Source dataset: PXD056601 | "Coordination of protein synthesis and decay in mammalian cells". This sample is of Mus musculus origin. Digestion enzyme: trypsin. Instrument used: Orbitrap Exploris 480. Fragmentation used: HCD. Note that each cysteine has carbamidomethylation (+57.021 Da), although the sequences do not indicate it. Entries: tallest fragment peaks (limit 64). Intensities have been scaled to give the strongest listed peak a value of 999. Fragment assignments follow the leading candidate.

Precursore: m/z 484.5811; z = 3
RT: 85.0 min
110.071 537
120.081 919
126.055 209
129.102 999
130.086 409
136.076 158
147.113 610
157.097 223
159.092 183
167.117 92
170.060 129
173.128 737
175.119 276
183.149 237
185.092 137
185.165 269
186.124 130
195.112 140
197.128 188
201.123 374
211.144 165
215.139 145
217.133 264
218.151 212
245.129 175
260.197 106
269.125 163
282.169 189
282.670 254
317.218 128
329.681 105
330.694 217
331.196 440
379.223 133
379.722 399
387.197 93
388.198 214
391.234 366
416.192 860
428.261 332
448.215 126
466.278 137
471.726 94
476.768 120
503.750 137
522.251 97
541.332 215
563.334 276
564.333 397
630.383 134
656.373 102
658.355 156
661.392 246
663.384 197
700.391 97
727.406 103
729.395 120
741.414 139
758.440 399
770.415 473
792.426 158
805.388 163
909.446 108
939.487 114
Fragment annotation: 147.113 -> y1; 391.234 -> y3; 663.384 -> y6; 792.426 -> y7; 939.487 -> y8; 269.125 -> b3; 416.192 -> b4; 129.102 -> y1-H2O; 130.086 -> y1-NH3; 388.198 -> y7-NH3^2+; 522.251 -> b10-H2O^2+; 120.081 -> F immonium
Proposed peptide: QS[Dehydrated]AFPFESGKPFK, 75%
Measured neutral mass: 1450.721 Da